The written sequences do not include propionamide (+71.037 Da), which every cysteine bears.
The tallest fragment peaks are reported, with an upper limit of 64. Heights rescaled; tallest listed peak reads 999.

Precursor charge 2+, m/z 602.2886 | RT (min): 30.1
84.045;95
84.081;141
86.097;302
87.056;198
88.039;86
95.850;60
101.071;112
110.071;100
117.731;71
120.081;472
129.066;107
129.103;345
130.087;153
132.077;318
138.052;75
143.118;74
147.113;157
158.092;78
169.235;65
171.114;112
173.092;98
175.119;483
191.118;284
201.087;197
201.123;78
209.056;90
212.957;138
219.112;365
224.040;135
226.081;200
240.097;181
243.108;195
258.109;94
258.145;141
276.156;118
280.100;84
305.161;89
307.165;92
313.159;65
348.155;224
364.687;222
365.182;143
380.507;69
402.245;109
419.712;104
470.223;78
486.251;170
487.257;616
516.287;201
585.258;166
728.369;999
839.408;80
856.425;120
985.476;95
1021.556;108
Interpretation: FAEQPDNINR
Assignment confidence: 99%
Other contenders: none in contention
Chemical formula: C51H78N16O18
Explained intensity: 53%
Bond coverage: 6 of 9
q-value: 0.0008
Species: Bos taurus
Stretches of unproven order: F1-A2, P5-D6, I8-N9
Fragment assignments:
Imm-E-18	84.045
Imm-L/I	86.097
Imm-N	87.056
Imm-D	88.039
Imm-Q	101.071
Imm-F	120.081
y1-17	158.092
int. AE-28	173.092
y1	175.119
a2	191.118
int. AE	201.087
b2	219.112
int. EQ-18	240.097
int. EQ	258.109
b3	348.155
y6^2+	364.687
y3	402.245
y7-18^2+	419.712
y4	516.287
y6	728.369
y7-17	839.408
y7	856.425
y8	985.476

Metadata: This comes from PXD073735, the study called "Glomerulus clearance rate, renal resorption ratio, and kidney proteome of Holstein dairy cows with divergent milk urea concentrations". Species sampled: Bos taurus. Sample conditions: strain: German Holstein; material: kidney cortex and medulla; medium: total mixed ration, 15% crude protein. The sample was digested using trypsin. The mass spectrometer was Q Exactive HF.